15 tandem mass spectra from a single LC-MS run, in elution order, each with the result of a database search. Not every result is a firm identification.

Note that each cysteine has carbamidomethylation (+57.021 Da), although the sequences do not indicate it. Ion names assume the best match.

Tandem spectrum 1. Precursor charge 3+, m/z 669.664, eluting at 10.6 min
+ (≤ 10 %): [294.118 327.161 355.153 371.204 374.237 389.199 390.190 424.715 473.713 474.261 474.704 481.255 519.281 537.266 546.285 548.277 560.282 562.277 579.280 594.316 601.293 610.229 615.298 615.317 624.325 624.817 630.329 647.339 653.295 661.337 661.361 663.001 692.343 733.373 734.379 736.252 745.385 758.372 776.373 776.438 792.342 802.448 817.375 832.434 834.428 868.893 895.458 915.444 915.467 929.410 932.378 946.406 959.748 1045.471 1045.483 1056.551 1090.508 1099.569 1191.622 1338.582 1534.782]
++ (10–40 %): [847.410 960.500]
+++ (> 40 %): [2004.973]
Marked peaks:
mz,ion
473.71,b8++
601.29,b5
615.30,b11++
647.34,y5
663.00,p-H2O+++
758.37,y6-H2O
776.37,y6
817.38,b7
847.41,y7
946.41,b8
960.50,y8
1045.48,b9
2004.97,p
Top candidate: LREDSTDEVLAEEKNEK as its M+2 isotope (confidence 0.90)

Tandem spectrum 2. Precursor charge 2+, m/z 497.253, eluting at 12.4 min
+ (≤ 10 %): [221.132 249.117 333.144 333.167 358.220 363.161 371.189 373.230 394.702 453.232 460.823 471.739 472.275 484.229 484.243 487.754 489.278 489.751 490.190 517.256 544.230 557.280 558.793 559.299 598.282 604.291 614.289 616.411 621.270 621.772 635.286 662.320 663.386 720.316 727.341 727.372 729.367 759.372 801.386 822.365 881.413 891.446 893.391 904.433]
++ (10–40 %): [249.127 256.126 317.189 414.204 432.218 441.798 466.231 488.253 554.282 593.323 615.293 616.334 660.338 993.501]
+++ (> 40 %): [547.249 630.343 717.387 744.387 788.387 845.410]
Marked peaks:
mz,ion
221.13,a2
249.13,b2
256.13,int(PSA)
363.16,b3
487.75,p-H2O++
488.25,p-H2O++ 13C
547.25,b5
630.34,y6
727.37,y7-NH3
744.39,y7
891.45,y8
Top candidate: TFNPSAVEK as its M+1 isotope (confidence 0.85); alternatively anything else (confidence 0.15)

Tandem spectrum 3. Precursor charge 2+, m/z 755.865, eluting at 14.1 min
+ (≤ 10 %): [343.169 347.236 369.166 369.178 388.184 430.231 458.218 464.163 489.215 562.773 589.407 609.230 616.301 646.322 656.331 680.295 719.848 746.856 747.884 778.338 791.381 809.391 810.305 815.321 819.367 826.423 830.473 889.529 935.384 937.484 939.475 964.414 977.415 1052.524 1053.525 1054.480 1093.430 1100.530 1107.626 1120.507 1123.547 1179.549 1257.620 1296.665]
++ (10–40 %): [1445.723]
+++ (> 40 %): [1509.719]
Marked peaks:
mz,ion
369.18,b4-H2O
430.23,a5
458.22,b5
489.22,b9++
646.32,y11-H2O++
719.85,y12++
746.86,p-NH3++
791.38,y6-H2O
809.39,y6
937.48,y7
977.42,b9
1052.52,y8
1053.53,y8 13C
1123.55,y9
1509.72,p
Top candidate: AESVADKM(+15.99)EWLSK as its M+1 isotope (confidence 0.98)

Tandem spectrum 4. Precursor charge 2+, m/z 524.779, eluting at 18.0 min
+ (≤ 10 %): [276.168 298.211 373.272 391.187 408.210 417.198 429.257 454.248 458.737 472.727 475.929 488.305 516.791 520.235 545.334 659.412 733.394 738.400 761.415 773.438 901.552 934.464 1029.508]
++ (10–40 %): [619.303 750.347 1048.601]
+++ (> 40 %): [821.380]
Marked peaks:
mz,ion
298.21,b3
429.26,b4
520.24,y4
619.30,y5
750.35,y6
821.38,y7
934.46,y8
Top candidate: LIAMVESER as its M+1 isotope (confidence 0.99)

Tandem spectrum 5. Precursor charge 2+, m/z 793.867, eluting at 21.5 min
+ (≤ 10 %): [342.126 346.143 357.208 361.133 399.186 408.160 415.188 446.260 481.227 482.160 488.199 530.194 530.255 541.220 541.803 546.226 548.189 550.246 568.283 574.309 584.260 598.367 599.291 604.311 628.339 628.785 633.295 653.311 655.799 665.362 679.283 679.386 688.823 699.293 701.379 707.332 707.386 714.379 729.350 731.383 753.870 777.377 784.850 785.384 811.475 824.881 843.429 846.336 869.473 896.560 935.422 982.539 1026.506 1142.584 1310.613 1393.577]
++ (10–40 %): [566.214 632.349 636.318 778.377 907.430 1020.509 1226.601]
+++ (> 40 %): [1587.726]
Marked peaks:
mz,ion
346.14,b3-H2O
548.19,b5-H2O
566.21,b5
568.28,y10++
679.28,b6
778.38,y7
784.85,p-NH3++
843.43,y8-CH4SO
907.43,y8
1020.51,y9
1393.58,b13-H2O
Top candidate: EFSSDIEM(+15.99)ANSALR as its M+1 isotope (confidence 0.60); alternatively anything else (confidence 0.40)

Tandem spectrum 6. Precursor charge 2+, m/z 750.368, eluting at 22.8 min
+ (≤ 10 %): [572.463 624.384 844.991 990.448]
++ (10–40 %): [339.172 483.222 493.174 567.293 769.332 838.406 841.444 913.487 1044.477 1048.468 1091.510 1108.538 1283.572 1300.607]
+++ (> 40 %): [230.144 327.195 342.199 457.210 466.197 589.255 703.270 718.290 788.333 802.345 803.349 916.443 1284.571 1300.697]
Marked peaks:
mz,ion
342.20,int(EIV)
457.21,y3
703.27,y5
802.35,y6
803.35,y6 13C
1044.48,y8
1108.54,y9-CH4SO
1283.57,y10-NH3
1284.57,y10-NH3 13C
1300.61,y10
Top candidate: VVQQEIVDMYM(+15.99)K as its M+1 isotope (confidence 0.65); alternatively VVQQEIVDM(+15.99)YMK as its M+1 isotope (confidence 0.20); alternatively anything else (confidence 0.15)
These differ only in where the modification sits.

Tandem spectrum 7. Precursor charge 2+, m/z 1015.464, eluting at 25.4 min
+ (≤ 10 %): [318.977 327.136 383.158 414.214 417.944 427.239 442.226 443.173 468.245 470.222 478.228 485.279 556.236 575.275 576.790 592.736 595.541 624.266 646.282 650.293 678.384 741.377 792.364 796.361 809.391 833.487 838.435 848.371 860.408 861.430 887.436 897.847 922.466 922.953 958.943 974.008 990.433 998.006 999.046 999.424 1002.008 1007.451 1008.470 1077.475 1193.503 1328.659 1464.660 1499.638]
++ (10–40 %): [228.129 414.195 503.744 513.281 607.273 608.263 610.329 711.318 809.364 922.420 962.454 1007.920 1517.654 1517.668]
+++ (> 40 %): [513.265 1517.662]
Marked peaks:
mz,ion
414.20,b4
442.23,int(DLNV)
513.27,b5
607.27,y5
610.33,b6
838.44,b8
922.42,y16++
962.45,y8
1077.48,y9
1499.64,y13-H2O
1517.67,y13
Top candidate: ADLNVPLDDN(+0.98)QNITDDTR (confidence 0.80); alternatively anything else (confidence 0.20)

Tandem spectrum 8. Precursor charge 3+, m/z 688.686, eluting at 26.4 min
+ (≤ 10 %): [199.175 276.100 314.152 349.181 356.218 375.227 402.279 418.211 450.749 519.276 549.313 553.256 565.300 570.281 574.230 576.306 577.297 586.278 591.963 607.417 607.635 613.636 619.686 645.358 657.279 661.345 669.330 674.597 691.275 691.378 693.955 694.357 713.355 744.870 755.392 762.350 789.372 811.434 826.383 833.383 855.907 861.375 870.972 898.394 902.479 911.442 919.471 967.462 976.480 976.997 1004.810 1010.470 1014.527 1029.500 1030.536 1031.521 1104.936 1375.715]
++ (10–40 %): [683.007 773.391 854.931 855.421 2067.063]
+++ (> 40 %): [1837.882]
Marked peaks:
mz,ion
356.22,b3
402.28,y3
519.28,b4
565.30,y9++
570.28,y14+++
576.31,b5
645.36,y5
683.01,p-NH3+++
744.87,y12++
773.39,y13++
854.93,y14++
902.48,y7
967.46,y16-NH3++
1030.54,y8
1837.88,y15
Top candidate: LLEYGN(+0.98)MLVQEQENVKR (confidence 0.90)

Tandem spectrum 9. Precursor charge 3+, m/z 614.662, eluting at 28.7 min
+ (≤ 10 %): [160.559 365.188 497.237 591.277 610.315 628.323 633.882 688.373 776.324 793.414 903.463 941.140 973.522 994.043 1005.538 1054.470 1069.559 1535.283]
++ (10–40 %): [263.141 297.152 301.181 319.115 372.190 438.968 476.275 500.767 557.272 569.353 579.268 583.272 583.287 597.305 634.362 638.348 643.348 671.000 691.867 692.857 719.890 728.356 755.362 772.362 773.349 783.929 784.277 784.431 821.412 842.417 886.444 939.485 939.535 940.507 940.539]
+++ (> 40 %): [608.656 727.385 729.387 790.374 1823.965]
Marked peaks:
mz,ion
372.19,b3-NH3
557.27,b5-H2O
583.29,int(PGGENK)
608.66,p-H2O+++
634.36,y13++
691.87,y14++
727.39,y15++
729.39,y7
772.36,b8-H2O
773.35,b8-NH3
783.93,y16++
784.43,y16++ 13C
790.37,b8
886.44,b9-NH3
903.46,b9
939.54,y9
Top candidate: QFLAN(+0.98)GGTLPLPGGENKK (confidence 0.90)

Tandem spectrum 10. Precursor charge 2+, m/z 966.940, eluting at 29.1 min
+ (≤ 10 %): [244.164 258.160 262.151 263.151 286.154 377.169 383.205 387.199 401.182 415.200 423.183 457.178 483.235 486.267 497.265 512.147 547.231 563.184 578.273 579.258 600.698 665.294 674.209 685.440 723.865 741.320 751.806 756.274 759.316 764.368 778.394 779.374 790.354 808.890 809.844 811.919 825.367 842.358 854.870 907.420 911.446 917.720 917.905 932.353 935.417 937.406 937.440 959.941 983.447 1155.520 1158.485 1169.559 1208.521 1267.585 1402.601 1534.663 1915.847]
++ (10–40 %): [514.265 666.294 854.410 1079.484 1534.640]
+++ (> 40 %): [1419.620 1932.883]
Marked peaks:
mz,ion
258.16,a2
262.15,y2
286.15,b2
415.20,int(WLD)
514.27,b4
579.26,y5
666.29,y6
759.32,y14-NH3++
779.37,y7
854.41,b7
1079.48,y10
1208.52,y11
1267.59,b11
1402.60,y13-NH3
1419.62,y13
1534.64,y14
1932.88,p
Top candidate: VWLDPNEGNEISMAN(+0.98)SR (confidence 0.70); alternatively VWLDPNEGN(+0.98)EISMANSR (confidence 0.20)
These differ only in where the modification sits.

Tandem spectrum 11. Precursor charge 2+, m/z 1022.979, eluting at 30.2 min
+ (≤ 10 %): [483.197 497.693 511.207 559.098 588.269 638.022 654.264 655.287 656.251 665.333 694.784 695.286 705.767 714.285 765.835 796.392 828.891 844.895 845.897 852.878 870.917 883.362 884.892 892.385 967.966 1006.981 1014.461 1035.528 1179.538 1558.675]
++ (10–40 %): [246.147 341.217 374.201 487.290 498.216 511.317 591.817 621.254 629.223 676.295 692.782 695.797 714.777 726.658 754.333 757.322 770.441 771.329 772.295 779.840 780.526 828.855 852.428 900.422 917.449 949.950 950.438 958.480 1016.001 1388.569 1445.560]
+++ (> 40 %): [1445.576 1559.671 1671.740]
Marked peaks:
mz,ion
246.15,y2
341.22,int(IQV)
374.20,y3
487.29,y4
498.22,b5-H2O
621.25,b11-H2O++
694.78,b12++
695.29,b12++ 13C
714.29,b13-H2O++
714.78,b13-NH3++
754.33,b7
771.33,b14-NH3++
779.84,b14++
870.92,y15-NH3++
883.36,b8
900.42,b16++
949.95,b17++
1014.46,p-NH3++
1388.57,b12
1445.58,b13
1558.68,b14
1671.74,b15
Top candidate: DATEVTHEDFNEGIIQVQ (confidence 0.85); alternatively anything else (confidence 0.15)

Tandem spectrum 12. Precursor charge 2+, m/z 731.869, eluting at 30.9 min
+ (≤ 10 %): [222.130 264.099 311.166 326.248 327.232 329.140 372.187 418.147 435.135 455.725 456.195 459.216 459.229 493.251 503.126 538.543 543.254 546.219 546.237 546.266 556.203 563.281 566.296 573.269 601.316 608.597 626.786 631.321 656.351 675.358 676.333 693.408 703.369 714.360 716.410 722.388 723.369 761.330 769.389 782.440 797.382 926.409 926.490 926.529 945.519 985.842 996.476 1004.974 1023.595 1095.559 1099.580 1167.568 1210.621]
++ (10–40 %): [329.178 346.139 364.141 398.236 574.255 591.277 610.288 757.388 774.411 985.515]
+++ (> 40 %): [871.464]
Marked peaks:
mz,ion
329.18,int(TLN)
346.14,b3-H2O
398.24,y4
459.23,b4-H2O
493.25,y9++
563.28,a5
573.27,b5-H2O
574.26,b5-NH3
591.28,b5
675.36,y6
757.39,y7-NH3
769.39,b7-H2O
774.41,y7
871.46,y8
985.52,y9
Top candidate: DFTLNPVNYPGPK as its M+1 isotope (confidence 0.85); alternatively anything else (confidence 0.15)

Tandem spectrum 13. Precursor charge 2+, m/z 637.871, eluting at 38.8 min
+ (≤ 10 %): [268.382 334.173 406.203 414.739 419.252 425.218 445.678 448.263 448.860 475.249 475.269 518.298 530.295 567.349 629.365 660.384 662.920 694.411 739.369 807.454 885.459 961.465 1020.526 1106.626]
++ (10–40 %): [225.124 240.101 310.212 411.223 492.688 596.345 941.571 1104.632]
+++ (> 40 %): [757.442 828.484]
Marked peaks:
mz,ion
334.17,b3
414.74,y8++
518.30,b5
629.37,p-NH3++
757.44,y7
828.48,y8
941.57,y9
1104.63,y10
Top candidate: AVYIAP(+15.99)LEALAK (confidence 0.30); alternatively anything else (confidence 0.70)

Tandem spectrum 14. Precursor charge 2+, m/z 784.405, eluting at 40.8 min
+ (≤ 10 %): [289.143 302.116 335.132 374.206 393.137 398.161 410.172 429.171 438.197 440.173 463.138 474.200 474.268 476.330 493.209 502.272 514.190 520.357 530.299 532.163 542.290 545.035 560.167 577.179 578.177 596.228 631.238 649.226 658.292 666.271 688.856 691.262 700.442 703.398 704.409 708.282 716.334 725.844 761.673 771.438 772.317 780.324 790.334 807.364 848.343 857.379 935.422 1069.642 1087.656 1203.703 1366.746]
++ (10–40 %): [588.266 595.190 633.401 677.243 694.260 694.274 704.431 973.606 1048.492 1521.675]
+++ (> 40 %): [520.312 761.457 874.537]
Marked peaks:
mz,ion
374.21,int(LPY)
463.14,b4-H2O
520.31,y4
577.18,b5-H2O
578.18,b5-NH3
595.19,b5
633.40,y5
666.27,a6
677.24,b6-NH3
694.27,b6
704.43,y6
761.46,y7
790.33,b7-NH3
807.36,b7
874.54,y8
935.42,b9
973.61,y9
1048.49,b10
1087.66,y10
Top candidate: SDYN(+0.98)NVIGALPYLK (confidence 0.90)

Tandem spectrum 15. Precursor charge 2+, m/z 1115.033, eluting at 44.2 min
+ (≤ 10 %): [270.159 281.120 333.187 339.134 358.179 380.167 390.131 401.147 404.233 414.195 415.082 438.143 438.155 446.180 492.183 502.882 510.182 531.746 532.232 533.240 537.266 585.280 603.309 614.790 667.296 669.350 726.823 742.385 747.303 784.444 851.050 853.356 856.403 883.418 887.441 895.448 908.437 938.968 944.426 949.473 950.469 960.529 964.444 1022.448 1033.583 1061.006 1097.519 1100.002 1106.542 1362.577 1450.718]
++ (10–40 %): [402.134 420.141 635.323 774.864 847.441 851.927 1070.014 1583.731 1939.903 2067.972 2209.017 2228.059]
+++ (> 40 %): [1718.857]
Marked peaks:
mz,ion
532.23,y6
533.24,y6 13C
635.32,b7
726.82,b13-H2O++
949.47,b9
950.47,b9 13C
1061.01,b20-H2O++
1070.01,b20++
1583.73,b14
1939.90,b17
2067.97,b19
2228.06,p
Top candidate: VGQGHGVWQFDQMLLNEGAAA as its M+1 isotope (confidence 0.85); alternatively anything else (confidence 0.15)

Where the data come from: Species of origin: Nicotiana benthamiana. Agroinfiltrated leaves; biotin 200 µM for 6 h; RIPA lysis, desalting, streptavidin bead enrichment, on-bead trypsin digestion; nanoElute 2 with timsTOF Pro 2, DDA. Anti-Flag immunoprecipitation runs on Q Exactive Plus. Enzyme: trypsin.